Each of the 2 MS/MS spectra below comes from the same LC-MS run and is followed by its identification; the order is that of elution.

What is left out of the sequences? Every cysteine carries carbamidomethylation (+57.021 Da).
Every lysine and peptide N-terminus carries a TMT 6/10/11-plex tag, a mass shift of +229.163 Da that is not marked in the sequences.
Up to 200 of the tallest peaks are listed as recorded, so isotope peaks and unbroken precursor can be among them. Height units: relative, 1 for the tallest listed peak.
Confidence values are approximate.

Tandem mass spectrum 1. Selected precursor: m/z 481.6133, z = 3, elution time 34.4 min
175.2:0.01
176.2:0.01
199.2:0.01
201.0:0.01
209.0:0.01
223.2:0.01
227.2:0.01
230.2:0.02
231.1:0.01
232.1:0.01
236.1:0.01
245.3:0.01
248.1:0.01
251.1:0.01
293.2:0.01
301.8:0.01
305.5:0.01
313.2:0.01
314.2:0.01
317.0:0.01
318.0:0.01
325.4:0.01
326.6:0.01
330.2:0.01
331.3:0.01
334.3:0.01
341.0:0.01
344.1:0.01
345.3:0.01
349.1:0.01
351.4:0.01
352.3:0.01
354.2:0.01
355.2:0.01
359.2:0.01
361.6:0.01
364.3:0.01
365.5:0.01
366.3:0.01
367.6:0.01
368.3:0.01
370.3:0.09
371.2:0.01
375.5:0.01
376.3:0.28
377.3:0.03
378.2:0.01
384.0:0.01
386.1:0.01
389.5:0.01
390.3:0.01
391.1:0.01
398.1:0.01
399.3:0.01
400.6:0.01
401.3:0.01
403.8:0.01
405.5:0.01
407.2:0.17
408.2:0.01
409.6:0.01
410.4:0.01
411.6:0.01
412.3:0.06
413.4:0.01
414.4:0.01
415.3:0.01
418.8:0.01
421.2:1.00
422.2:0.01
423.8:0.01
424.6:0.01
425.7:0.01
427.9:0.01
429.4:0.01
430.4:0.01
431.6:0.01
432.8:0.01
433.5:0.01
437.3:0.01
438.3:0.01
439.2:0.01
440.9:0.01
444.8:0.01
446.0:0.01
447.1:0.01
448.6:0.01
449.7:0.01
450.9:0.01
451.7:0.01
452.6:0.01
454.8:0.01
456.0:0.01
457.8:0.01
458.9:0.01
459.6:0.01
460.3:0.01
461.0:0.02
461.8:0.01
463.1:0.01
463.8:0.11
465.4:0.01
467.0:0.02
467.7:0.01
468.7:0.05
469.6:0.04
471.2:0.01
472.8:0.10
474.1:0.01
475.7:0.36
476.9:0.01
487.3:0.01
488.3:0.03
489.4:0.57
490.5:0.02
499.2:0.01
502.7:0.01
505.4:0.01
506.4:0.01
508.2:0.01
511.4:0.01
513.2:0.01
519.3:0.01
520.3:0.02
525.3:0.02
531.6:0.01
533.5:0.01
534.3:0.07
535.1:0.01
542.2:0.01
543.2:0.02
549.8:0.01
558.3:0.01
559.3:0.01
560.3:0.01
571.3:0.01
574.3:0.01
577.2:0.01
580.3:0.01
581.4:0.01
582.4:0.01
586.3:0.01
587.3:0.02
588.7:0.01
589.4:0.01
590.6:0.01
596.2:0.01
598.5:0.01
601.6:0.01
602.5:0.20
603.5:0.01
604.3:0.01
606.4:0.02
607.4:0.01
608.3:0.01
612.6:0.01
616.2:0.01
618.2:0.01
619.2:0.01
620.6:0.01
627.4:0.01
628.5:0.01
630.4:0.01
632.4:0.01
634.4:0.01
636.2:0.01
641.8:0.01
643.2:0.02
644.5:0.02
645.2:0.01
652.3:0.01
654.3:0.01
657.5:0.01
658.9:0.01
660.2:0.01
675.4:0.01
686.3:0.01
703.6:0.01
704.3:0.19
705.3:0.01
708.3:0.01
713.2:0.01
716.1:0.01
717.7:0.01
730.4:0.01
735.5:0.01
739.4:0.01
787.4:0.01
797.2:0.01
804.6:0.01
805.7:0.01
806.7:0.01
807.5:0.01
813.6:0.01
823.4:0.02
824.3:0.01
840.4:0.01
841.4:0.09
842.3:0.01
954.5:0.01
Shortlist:
1. EETDHLIK 99%
Matched intensity: 70% | Protein match: Myotubularin-related protein 12 (MTMR12, Q9C0I1)
Peak labels: 376.3 y1 +K | 489.4 y2 +I | 602.5 y3 +L | 370.3 y4(2+) +H | 488.3 b2 +EE | 704.3 b4 +TD | 841.4 b5 +H | 421.2 b5(2+) | 823.4 b5-H2O | 412.3 b5-H2O(2+) | 468.7 b6-H2O(2+) | 475.7 precursor-H2O(3+) | 377.3 y1+i | 490.5 y2+i | 603.5 y3+i | 705.3 b4+i | 824.3 b5-H2O+i | 842.3 b5+i

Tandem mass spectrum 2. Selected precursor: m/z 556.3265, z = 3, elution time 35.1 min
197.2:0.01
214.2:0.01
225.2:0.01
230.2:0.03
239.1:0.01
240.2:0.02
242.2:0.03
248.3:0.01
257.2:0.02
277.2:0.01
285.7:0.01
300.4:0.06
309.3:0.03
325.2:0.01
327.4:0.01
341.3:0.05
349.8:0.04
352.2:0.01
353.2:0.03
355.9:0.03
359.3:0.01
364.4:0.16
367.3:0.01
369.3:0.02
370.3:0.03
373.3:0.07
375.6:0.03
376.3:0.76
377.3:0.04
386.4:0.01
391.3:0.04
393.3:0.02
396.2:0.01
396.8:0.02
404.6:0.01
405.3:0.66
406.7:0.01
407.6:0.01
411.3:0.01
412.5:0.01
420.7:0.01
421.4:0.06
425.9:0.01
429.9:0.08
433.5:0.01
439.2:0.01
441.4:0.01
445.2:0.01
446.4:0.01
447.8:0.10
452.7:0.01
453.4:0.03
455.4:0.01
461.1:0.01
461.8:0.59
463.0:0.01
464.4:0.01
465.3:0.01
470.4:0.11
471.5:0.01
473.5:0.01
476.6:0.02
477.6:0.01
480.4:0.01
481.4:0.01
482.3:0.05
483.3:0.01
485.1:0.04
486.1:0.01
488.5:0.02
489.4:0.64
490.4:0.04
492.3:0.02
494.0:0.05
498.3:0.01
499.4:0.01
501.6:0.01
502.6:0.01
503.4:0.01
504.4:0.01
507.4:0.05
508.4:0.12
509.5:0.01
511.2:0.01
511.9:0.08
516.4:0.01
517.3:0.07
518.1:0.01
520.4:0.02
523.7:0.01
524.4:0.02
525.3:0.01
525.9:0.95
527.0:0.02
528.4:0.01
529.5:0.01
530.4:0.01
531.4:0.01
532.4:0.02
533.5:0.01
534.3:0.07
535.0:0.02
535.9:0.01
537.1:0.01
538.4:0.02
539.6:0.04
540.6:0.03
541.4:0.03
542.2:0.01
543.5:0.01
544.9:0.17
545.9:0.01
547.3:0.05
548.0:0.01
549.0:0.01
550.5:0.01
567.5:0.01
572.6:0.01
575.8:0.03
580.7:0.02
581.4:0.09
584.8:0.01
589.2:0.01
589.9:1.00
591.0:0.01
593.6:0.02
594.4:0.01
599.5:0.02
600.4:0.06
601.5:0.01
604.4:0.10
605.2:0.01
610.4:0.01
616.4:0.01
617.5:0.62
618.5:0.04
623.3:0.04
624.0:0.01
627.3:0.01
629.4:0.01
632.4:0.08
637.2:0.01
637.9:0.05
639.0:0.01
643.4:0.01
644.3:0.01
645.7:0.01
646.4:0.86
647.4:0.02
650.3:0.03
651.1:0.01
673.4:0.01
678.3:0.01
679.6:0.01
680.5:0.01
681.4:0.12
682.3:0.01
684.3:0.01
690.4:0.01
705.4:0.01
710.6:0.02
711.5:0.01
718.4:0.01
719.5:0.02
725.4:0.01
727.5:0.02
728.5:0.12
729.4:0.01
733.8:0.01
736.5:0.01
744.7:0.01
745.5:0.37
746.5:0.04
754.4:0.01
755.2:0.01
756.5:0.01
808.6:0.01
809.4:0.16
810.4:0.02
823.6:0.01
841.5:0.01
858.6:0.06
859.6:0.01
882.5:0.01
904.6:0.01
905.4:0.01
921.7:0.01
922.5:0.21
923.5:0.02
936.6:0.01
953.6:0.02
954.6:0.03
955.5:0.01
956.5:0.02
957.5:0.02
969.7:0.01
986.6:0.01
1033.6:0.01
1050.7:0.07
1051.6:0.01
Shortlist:
1. HDAQQLQQLK 99%
Matched intensity: 70% | Protein match: Retinitis pigmentosa 9 protein (RP9, Q8TA86)
Peak labels: 376.3 y1 +K | 489.4 y2 +L | 617.5 y3 +Q | 745.5 y4 +Q | 858.6 y5 +L | 429.9 y5(2+) | 494.0 y6(2+) +Q | 593.6 y8(2+) +AQ | 482.3 b2 +HD | 681.4 b4 +AQ | 809.4 b5 +Q | 405.3 b5(2+) | 922.5 b6 +L | 461.8 b6(2+) | 1050.7 b7 +Q | 525.9 b7(2+) | 589.9 b8(2+) +Q | 646.4 b9(2+) +L | 600.4 y3-NH3 | 727.5 y4-H2O | 728.5 y4-NH3 | 377.3 y1+i | 483.3 b2+i | 490.4 y2+i | 601.5 y3-NH3+i | 618.5 y3+i | 682.3 b4+i | 729.4 y4-NH3+i | 746.5 y4+i | 810.4 b5+i | 859.6 y5+i | 923.5 b6+i | 1051.6 b7+i

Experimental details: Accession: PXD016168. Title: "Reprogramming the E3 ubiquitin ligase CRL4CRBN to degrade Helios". Sample origin: Homo sapiens. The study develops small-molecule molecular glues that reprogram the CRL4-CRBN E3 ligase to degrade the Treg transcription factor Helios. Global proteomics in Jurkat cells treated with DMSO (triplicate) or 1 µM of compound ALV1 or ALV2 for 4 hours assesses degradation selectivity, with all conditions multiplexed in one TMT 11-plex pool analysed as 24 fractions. Sample details: run type: fraction series; strain: Jurkat; material: cells; health: T-cell acute lymphoblastic leukemia cell line; time: 4 hours; tmt channels: vehicle (DMSO) x3, ALV1 1 µM, ALV2 1 µM; fraction: 8. Proteolysis was carried out with trypsin. For these measurements the instrument was Orbitrap Fusion Lumos and fragmentation was done by CID. Fragment tolerance: 0.5 m/z.